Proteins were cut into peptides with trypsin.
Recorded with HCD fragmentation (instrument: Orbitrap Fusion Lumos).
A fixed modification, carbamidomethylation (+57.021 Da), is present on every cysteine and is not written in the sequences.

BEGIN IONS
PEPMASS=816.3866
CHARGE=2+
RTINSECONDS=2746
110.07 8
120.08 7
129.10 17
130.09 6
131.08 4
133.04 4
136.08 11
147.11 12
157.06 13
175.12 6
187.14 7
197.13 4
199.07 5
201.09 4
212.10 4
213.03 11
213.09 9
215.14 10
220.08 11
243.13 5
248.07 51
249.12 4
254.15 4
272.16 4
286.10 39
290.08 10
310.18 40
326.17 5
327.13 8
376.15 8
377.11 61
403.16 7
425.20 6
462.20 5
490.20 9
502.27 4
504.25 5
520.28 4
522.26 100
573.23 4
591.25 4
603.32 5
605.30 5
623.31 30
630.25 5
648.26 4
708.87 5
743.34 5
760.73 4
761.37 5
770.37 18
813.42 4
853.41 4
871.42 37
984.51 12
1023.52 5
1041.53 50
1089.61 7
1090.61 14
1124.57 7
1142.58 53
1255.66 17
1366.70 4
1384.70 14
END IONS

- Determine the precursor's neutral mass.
  Evaluating 2 × (m/z − 1.00728) gives 1630.759 Da.

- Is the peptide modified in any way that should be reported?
  Nope.

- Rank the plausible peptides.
  * SCELTGITFTPDYK, very high

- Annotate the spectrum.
  120.08 is immonium F, 129.10 is y1-H2O, 130.09 is y1-NH3, 133.04 is immonium C(cam), 136.08 is immonium Y, 147.11 is y1, 187.14 is internal-LT-CO, 197.13 is internal-LT-H2O, 213.09 is internal-PD, 215.14 is internal-LT, 220.08 is a2, 243.13 is internal-EL, 248.07 is b2, 249.12 is internal-TF, 254.15 is internal-LTG-H2O, 272.16 is internal-LTG, 290.08 is internal-CE, 310.18 is y2, 376.15 is internal-PDY, 377.11 is b3, 403.16 is internal-CEL, 425.20 is y3, 462.20 is a4, 490.20 is b4, 504.25 is y4-H2O, 522.26 is y4, 591.25 is b5, 605.30 is y5-H2O, 623.31 is y5, 630.25 is b6-H2O, 648.26 is b6, 743.34 is b7-H2O, 770.37 is y6, 853.41 is y7-H2O, 871.42 is y7, 984.51 is y8, 1023.52 is y9-H2O, 1041.53 is y9, 1124.57 is y10-H2O, 1142.58 is y10, 1255.66 is y11, 1366.70 is y12-H2O, 1384.70 is y12

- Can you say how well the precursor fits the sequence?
  The m/z should be 816.3847 in theory, so the error is +2.3 ppm.